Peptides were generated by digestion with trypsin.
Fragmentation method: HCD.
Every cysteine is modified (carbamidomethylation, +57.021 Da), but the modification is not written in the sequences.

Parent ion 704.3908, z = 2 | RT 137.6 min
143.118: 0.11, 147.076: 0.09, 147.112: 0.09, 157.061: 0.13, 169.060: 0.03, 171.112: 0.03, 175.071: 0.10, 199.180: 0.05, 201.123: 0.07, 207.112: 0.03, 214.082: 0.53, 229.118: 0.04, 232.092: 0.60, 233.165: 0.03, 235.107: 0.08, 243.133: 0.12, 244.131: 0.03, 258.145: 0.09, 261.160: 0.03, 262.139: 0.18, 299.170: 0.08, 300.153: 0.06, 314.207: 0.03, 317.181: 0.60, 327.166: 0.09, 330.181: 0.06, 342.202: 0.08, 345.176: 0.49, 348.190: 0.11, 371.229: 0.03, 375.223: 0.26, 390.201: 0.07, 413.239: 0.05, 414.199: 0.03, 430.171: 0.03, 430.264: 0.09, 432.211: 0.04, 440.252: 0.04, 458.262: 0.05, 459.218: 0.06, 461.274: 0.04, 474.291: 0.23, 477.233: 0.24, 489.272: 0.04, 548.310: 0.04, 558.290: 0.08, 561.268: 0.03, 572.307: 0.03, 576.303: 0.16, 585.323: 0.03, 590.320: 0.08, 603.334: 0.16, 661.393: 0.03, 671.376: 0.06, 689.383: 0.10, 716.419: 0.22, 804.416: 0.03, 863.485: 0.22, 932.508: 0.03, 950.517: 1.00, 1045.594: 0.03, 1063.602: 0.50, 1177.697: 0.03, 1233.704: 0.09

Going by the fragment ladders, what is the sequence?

Charge 2+ and m/z 704.3908 put the neutral mass of the precursor at 1406.767 Da.

y-ion series, C-terminus onward, starting at 19.018 (water plus a proton):
y1 147.112: +128.094 = K
y2 262.139: +115.027 = D
y3 375.223: +113.084 = L/I
y4 474.291: +99.068 = V
y5 603.334: +129.043 = E
y6 716.419: +113.085 = L/I
y7 863.485: +147.066 = F
y8 950.517: +87.032 = S
y9 1063.602: +113.085 = L/I
y11 1233.704: +170.102 = a gap that may be A + V, or G + L/I (this step gives no order)
Step from the final y ion to the whole peptide (MH+): 174.07 = tentatively S + S

b series, read from the N-terminus, starting from a proton (1.007):
b2 175.071: +174.064 = tentatively S + S
b3 232.092: +57.021 = G
b4 345.176: +113.084 = L/I
b5 458.262: +113.086 = L/I

Combined: [174.064]GLLSFLEVLDK. These steps give only the mass of each gap. I and L are not distinguished.

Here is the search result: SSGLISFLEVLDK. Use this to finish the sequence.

Gap 174.064 -> SS (174.064)
Total: 1406.766 Da calculated, 1406.767 Da from the precursor.

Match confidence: 0.99
Assigned peaks:
y1	147.11
y2	262.14
y3	375.22
y4	474.29
y5	603.33
y6	716.42
y7	863.49
y8	950.52
y9	1063.60
y11	1233.70
b2	175.07
b3	232.09
b4	345.18
b5	458.26
y2-H2O	244.13
y5-H2O	585.32
y8-H2O	932.51
y9-H2O	1045.59
b2-H2O	157.06
b3-H2O	214.08
b4-H2O	327.17
b5-H2O	440.25
a2	147.08
a4	317.18
a5	430.26
internal-GL-CO	143.12
internal-GL	171.11
internal-IS	201.12
internal-SF-CO	207.11
internal-EV	229.12
internal-FL-CO	233.17
internal-SF	235.11
internal-LE	243.13
internal-SGL	258.15
internal-FL	261.16
internal-LIS	314.21
internal-ISF-H2O	330.18
internal-LEV	342.20
internal-ISF	348.19
internal-SGLI	371.23
internal-FLE	390.20
internal-LISF	461.27
internal-SFLE	477.23
internal-FLEV	489.27